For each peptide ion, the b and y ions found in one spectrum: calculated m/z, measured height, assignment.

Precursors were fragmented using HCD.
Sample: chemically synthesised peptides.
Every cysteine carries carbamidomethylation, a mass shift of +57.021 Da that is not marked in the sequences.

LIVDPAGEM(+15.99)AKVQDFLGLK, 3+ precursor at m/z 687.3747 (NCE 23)
-----
#1 147.113, 1 = y1
#2 227.175, 41 = b2
#3 317.218, 1 = y3
#4 326.244, 6 = b3
#5 430.302, 1 = y4
#6 441.271, 9 = b4
#7 538.324, 1 = b5
#8 577.371, 1 = y5
#9 609.361, 1 = b6
#10 620.834, 1 = b12^2
#11 633.350, 1 = y11^2
#12 666.382, 1 = b7
#13 692.398, 1 = y6
#14 697.871, 1 = y12^2
#15 726.382, 2 = y13^2
#16 742.377, 1 = b14^2
#17 761.900, 2 = y14^2
#18 810.427, 50 = y15^2
#19 815.911, 1 = b15^2
#20 820.456, 1 = y7
#21 867.940, 35 = y16^2
#22 917.474, 100 = y17^2
#23 919.525, 1 = y8
#24 974.016, 3 = y18^2
#25 1013.497, 1 = b10
#26 1118.657, 1 = y10
#27 1265.692, 1 = y11
-----

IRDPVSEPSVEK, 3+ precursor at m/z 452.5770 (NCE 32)
-----
#1 147.113, 7 = y1
#2 193.113, 7 = b3^2
#3 241.640, 4 = b4^2
#4 270.192, 6 = b2
#5 276.155, 15 = y2
#6 280.158, 30 = y5^2
#7 291.174, 1 = b5^2
#8 334.690, 3 = b6^2
#9 375.224, 10 = y3
#10 385.219, 59 = b3
#11 399.211, 1 = b7^2
#12 462.256, 20 = y4
#13 482.272, 51 = b4
#14 486.256, 1 = y9^2
#15 559.309, 100 = y5
#16 581.341, 31 = b5
#17 621.820, 1 = y11^2
#18 668.373, 14 = b6
#19 688.351, 5 = y6
#20 775.383, 40 = y7
#21 797.415, 13 = b7
#22 874.452, 1 = y8
-----

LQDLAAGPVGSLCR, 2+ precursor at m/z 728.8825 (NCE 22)
-----
#1 175.119, 3 = y1
#2 242.150, 26 = b2
#3 335.150, 5 = y2
#4 357.177, 26 = b3
#5 448.234, 4 = y3
#6 470.261, 22 = b4
#7 494.256, 1 = y10^2
#8 535.266, 4 = y4
#9 541.298, 30 = b5
#10 550.798, 1 = y11^2
#11 592.287, 21 = y5
#12 608.311, 4 = y12^2
#13 612.335, 34 = b6
#14 669.357, 18 = b7
#15 672.340, 7 = y13^2
#16 788.408, 49 = y7
#17 845.430, 100 = y8
#18 865.478, 11 = b9
#19 916.467, 79 = y9
#20 922.499, 3 = b10
#21 987.504, 54 = y10
#22 1009.531, 2 = b11
#23 1100.588, 11 = y11
#24 1122.615, 2 = b12
#25 1215.615, 38 = y12
#26 1282.646, 2 = b13
-----

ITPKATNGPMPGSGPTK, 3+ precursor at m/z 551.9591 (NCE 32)
-----
#1 147.113, 7 = y1
#2 215.139, 28 = b2
#3 248.160, 1 = y2
#4 322.174, 27 = y7^2
#5 345.213, 4 = y3
#6 392.222, 2 = b8^2
#7 402.235, 6 = y4
#8 436.221, 2 = y9^2
#9 440.748, 2 = b9^2
#10 489.267, 6 = y5
#11 546.288, 13 = y6
#12 643.341, 100 = y7
#13 671.843, 5 = y14^2
#14 720.369, 53 = y15^2
#15 770.893, 5 = y16^2
#16 774.381, 7 = y8
#17 783.436, 19 = b8
#18 871.434, 6 = y9
#19 928.456, 6 = y10
#20 1011.529, 2 = b10
#21 1042.499, 2 = y11
#22 1143.546, 4 = y12
#23 1214.583, 8 = y13
-----

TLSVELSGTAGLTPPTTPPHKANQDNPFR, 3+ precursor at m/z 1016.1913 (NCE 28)
-----
#1 175.119, 6 = y1
#2 215.139, 13 = b2
#3 302.171, 6 = b3
#4 401.239, 3 = b4
#5 530.282, 6 = b5
#6 533.283, 16 = y4
#7 662.331, 2 = y11^2
#8 710.858, 22 = y12^2
#9 761.381, 3 = y13^2
#10 811.905, 3 = y14^2
#11 860.432, 5 = y15^2
#12 908.958, 100 = y16^2
#13 959.482, 21 = y17^2
#14 961.449, 7 = y8
#15 1016.024, 28 = y18^2
#16 1044.535, 20 = y19^2
#17 1080.053, 12 = y20^2
#18 1089.544, 5 = y9
#19 1130.577, 10 = y21^2
#20 1159.088, 17 = y22^2
#21 1202.604, 28 = y23^2
#22 1259.146, 10 = y24^2
#23 1323.655, 12 = y11
#24 1323.667, 12 = y25^2
#25 1373.201, 2 = y26^2
#26 1416.717, 4 = y27^2
#27 1420.708, 19 = y12
#28 1521.756, 4 = y13
#29 1719.856, 3 = y15
#30 1816.909, 9 = y16
-----

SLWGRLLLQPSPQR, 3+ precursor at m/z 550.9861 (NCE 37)
-----
#1 175.119, 13 = y1
#2 200.619, 1 = y3^2
#3 201.123, 11 = b2
#4 244.135, 2 = y4^2
#5 292.661, 7 = y5^2
#6 303.178, 1 = y2
#7 387.203, 1 = b3
#8 400.230, 18 = y3
#9 413.750, 1 = b7^2
#10 487.262, 11 = y4
#11 584.315, 100 = y5
#12 600.325, 5 = b5
#13 604.367, 1 = y10^2
#14 632.878, 20 = y11^2
#15 712.374, 8 = y6
#16 713.409, 10 = b6
#17 725.917, 75 = y12^2
#18 782.460, 1 = y13^2
#19 825.458, 6 = y7
#20 826.493, 18 = b7
#21 938.542, 3 = y8
#22 939.577, 16 = b8
#23 1051.626, 4 = y9
#24 1067.636, 6 = b9
-----

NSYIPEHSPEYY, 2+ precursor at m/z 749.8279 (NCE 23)
-----
#1 182.081, 6 = y1
#2 202.082, 10 = b2
#3 345.145, 15 = y2
#4 365.146, 57 = b3
#5 474.187, 1 = y3
#6 478.230, 23 = b4
#7 511.217, 3 = y8^2
#8 567.759, 1 = y9^2
#9 571.240, 4 = y4
#10 577.759, 6 = b10^2
#11 649.290, 3 = y10^2
#12 658.272, 2 = y5
#13 659.291, 12 = b11^2
#14 692.806, 1 = y11^2
#15 795.331, 4 = y6
#16 841.384, 3 = b7
#17 924.373, 1 = y7
#18 928.416, 3 = b8
#19 1021.426, 100 = y8
#20 1025.469, 1 = b9
#21 1134.510, 17 = y9
#22 1154.511, 21 = b10
#23 1297.573, 9 = y10
#24 1317.575, 6 = b11
-----